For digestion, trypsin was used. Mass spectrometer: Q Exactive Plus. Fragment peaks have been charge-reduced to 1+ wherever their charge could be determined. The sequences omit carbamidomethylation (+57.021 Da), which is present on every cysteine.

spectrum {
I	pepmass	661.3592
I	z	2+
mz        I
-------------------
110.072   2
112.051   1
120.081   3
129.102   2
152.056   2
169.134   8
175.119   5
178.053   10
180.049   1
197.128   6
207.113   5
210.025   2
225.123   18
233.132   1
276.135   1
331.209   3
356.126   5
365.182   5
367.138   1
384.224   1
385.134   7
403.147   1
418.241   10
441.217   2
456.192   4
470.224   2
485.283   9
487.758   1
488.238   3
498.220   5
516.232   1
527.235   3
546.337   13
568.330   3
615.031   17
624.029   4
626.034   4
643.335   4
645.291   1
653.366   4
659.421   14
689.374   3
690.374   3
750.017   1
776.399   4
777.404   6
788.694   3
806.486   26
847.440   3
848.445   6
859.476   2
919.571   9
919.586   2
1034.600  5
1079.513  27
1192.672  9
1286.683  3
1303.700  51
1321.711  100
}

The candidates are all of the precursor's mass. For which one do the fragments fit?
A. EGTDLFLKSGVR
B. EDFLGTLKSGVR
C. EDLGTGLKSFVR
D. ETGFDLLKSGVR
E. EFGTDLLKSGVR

Choice A (EGTDLFLKSGVR).

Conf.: high
Ion assignments:
| m/z | ion |
|---|---|
| 120.081 | immonium F |
| 175.119 | y1 |
| 331.209 | y3 |
| 385.134 | b4-H2O |
| 403.147 | b4 |
| 418.241 | y4 |
| 488.238 | a5 |
| 498.220 | b5-H2O |
| 516.232 | b5 |
| 546.337 | y5 |
| 568.330 | y10²⁺ |
| 645.291 | b6-H2O |
| 659.421 | y6 |
| 806.486 | y7 |
| 919.571 | y8 |
| 1034.600 | y9 |
| 1192.672 | y11 |
| 1321.711 | p |